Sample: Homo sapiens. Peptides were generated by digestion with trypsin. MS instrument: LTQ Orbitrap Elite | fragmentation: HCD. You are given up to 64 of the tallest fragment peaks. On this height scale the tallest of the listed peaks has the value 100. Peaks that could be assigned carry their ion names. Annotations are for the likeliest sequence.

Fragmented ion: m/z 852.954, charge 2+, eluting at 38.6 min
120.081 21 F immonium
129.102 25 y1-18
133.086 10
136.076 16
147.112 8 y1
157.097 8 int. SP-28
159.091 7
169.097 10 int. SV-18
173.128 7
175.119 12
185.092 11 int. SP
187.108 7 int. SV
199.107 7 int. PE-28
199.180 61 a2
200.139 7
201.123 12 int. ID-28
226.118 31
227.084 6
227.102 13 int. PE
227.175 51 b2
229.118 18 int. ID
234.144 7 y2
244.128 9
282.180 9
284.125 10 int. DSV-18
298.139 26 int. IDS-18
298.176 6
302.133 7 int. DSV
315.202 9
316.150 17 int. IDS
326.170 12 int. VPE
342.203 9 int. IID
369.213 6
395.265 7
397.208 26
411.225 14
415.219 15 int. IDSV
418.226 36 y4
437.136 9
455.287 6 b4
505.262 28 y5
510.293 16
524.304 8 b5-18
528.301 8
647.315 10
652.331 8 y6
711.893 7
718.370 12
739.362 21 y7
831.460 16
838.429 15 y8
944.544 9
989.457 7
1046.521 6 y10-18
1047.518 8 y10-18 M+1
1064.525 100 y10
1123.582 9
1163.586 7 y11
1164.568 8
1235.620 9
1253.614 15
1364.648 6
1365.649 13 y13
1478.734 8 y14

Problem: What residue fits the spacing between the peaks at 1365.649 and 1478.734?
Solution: Gap: 113.085 | Match: leucine or isoleucine (L/I) | Residue mass: 113.084

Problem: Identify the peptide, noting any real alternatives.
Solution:
1. IIIDSVPEVSFSPSSK (99%)

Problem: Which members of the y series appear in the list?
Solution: y1, y2, y4, y5, y6, y7, y8, y10, y11, y13 and y14.

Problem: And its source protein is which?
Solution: Zinc fingers and homeoboxes protein 3 (ZHX3, Q9H4I2), residues 566 to 581.

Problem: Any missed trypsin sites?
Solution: None.